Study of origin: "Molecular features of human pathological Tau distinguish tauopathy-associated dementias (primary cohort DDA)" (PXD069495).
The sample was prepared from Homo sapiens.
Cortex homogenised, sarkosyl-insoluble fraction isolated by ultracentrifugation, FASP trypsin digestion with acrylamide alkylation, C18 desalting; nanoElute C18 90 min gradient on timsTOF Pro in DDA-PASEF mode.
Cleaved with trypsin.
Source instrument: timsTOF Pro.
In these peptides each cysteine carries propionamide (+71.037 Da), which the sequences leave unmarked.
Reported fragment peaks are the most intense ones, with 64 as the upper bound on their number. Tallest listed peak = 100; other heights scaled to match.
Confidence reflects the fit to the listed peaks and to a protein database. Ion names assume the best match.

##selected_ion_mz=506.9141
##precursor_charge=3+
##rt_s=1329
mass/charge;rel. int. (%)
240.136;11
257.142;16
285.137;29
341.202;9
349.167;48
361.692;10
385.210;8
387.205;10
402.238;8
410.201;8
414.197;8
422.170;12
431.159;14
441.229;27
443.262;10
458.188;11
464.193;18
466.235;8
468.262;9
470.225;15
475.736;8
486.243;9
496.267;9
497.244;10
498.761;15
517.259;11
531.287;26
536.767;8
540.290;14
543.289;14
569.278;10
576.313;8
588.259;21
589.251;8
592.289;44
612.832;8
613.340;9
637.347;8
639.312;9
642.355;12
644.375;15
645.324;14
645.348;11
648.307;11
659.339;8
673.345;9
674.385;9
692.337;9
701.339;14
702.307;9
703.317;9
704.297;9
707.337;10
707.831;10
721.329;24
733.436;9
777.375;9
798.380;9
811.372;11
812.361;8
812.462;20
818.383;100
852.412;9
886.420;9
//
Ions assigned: {"a2": 257.142, "b2": 285.137, "y2": 349.167, "b4": 441.229, "y3": 464.193, "y7^2": 466.235, "internal PEKD": 470.225, "b5": 588.259, "y4": 592.289, "b6-64": 637.347, "b6": 701.339, "y5-18": 703.317, "y5-17": 704.297, "y5": 721.329, "y6": 818.383}
Best hit: HFVGM[+15.9949]LPEKDCR
ID confidence: 99%
PTMs: oxidation on M5 | Molecular formula: C65H103N19O19S2 | Calculated mass: 1517.7119 Da | Explained intensity: 43% | Protein: Destrin (DSTN, P60981) | Position in protein: 70-81 | Taxon: Homo sapiens | Order taken from the database: H1-F2, V3-G4, C11-R12